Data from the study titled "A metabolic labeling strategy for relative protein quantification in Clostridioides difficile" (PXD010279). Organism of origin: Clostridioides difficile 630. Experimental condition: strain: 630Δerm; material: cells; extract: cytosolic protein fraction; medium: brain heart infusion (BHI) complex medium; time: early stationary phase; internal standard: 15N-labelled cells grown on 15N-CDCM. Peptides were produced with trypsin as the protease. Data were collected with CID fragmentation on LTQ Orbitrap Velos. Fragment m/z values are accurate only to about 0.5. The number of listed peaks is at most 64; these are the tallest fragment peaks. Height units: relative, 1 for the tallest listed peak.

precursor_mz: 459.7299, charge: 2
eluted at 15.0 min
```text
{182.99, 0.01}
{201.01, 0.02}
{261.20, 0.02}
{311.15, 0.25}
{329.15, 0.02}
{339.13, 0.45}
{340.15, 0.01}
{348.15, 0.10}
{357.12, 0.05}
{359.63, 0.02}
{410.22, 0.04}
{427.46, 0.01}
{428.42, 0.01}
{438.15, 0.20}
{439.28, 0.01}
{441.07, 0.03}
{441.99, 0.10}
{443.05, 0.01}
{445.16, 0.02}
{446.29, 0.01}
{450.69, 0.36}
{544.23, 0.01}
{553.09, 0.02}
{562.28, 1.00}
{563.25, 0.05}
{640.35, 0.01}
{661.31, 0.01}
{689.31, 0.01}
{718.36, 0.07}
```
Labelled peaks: a4 at 329.15, b4-H2O at 339.13, y4 at 348.15, b4 at 357.12, y8 2+ at 359.63, b5-H2O at 438.15, b5-H2O iso1 at 439.28, y5-H2O at 445.16, parent-H2O 2+ at 450.69, y6 at 562.28, y6 iso1 at 563.25, y8 at 718.36
Possible sequences:
* EAGVVDSGGK, 99%
Precursor mass error: -0.2 ppm; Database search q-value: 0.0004; Protein: Phosphatase (CD630_25610, Q182P9); Position in protein: 180-189; Species: Clostridioides difficile; Neutral mass: 917.445 Da